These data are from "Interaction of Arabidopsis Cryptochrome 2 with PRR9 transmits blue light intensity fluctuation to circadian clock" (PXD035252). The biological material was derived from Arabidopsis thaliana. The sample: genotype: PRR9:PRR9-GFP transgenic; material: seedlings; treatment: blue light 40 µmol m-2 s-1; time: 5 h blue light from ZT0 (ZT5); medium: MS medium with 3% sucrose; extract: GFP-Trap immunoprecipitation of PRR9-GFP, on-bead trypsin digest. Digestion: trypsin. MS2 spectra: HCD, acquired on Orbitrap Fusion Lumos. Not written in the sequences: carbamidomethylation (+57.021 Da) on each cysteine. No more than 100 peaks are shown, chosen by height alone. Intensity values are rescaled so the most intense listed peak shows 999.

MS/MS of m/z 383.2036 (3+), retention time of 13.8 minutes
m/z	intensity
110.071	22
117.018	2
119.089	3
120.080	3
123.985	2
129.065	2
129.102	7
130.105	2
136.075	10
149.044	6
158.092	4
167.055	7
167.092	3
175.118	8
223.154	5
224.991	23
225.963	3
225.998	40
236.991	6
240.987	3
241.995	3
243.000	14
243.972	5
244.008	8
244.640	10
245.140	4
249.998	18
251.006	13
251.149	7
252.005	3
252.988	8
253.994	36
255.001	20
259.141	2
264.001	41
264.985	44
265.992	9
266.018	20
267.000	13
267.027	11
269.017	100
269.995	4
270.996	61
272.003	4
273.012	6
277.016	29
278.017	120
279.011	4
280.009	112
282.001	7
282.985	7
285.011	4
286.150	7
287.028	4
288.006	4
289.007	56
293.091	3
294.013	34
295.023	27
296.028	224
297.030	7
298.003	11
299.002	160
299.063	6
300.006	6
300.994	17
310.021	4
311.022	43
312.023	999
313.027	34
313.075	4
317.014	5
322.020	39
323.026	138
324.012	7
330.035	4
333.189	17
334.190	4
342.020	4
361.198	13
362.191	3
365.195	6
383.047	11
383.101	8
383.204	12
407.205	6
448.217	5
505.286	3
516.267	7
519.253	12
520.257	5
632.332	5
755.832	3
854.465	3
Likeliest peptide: HLQHLADGTR
Certainty: possible
Also possible: none in contention
Interpreted peaks: y1 at 175.118, y3 at 333.189, y4 at 448.217, y5 at 519.253, y6 at 632.332, b2 at 251.149, b4 at 516.267, y1-17 at 158.092, y2-17 at 259.141, b3-18 at 361.198, a2 at 223.154, precursor(3+) at 383.204, imm(H) at 110.071, y3 M+1 at 334.190, y5 M+1 at 520.257